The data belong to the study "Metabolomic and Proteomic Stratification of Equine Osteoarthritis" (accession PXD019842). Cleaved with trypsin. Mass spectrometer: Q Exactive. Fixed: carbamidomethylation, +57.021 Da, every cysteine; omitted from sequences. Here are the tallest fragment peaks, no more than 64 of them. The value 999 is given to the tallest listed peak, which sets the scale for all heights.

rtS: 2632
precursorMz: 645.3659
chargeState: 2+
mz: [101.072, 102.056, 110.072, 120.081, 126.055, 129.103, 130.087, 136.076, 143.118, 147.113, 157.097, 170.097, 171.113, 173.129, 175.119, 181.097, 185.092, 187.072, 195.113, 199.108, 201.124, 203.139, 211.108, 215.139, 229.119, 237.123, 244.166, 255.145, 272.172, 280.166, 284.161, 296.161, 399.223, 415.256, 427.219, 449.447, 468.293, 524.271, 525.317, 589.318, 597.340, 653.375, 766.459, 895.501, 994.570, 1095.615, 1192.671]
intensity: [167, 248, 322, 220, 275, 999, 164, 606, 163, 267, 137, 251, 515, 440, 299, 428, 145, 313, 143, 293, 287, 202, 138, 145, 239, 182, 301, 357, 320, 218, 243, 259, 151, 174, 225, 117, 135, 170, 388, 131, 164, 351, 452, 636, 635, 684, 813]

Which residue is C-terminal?
Residue: arginine (R).

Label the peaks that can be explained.
Q immonium 101.072, E immonium 102.056, y1 175.119, b2 195.113, y2-17 255.145, y2 272.172, b3 296.161, PTVE internal 427.219, y4 468.293, b5 524.271, y5 525.317, y6 653.375, y7 766.459, y8 895.501, y9 994.570, y10 1095.615, y11 1192.671

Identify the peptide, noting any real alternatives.
PPTVELQGPVPR (99%)

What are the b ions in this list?
b2, b3 and b5.

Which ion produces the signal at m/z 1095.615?
The peak at m/z 1095.615 is assigned to y10, which represents the last 10 residues (TVELQGPVPR), charge 1+.